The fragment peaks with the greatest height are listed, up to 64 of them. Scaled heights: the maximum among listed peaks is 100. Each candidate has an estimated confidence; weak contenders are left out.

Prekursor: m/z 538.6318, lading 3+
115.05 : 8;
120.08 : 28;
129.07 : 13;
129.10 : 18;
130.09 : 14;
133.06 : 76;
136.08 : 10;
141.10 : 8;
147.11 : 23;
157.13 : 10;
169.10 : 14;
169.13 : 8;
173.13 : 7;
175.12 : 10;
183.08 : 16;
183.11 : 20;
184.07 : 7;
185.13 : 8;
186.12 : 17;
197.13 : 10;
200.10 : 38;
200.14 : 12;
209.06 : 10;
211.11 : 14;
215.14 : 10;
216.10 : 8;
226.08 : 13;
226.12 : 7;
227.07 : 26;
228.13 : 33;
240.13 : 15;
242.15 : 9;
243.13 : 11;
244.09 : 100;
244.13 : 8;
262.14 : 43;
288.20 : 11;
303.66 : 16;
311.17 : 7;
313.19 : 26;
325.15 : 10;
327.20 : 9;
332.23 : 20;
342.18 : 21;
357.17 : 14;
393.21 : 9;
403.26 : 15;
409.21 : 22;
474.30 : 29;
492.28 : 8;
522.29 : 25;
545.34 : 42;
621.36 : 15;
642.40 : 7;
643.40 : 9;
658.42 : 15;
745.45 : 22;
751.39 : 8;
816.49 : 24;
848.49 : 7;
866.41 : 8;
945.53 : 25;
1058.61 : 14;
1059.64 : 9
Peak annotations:
ion	m/z
y1 +K	147.11
y2 +K[+57.0215]	332.23
y3 +A	403.26
y4 +A	474.30
y5 +A	545.34
y6 +L	658.42
y7 +S	745.45
y8 +A	816.49
y9 +E	945.53
y10 +L	1058.61
b2 +DQ	244.09
b3 +I	357.17
y1-H2O	129.10
y1-NH3	130.09
b2-H2O	226.08
b2-NH3	227.07
a2	216.10
internal-QIA	313.19
internal-LAAA	327.20
Top candidate: DQIAQLEASLAAAK[+57.0215]K
Certainty: 0.90
Runners-up: none close
Modifications: carbamidomethylation on K14
Elemental formula: C69H120N20O24
Matched intensity: 40%
Backbone bonds with an ion: 12 of 14
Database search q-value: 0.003
From protein: Lamin-B1 (LMNB1, P20700)
Location: 168-182
Order taken from the database: D1-Q2, A4-Q5

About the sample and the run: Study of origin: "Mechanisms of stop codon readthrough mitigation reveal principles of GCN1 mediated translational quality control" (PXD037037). Species listed for the study: Caenorhabditis elegans and Homo sapiens. Enzyme used for proteolysis: trypsin. Setup: Q Exactive HF, HCD.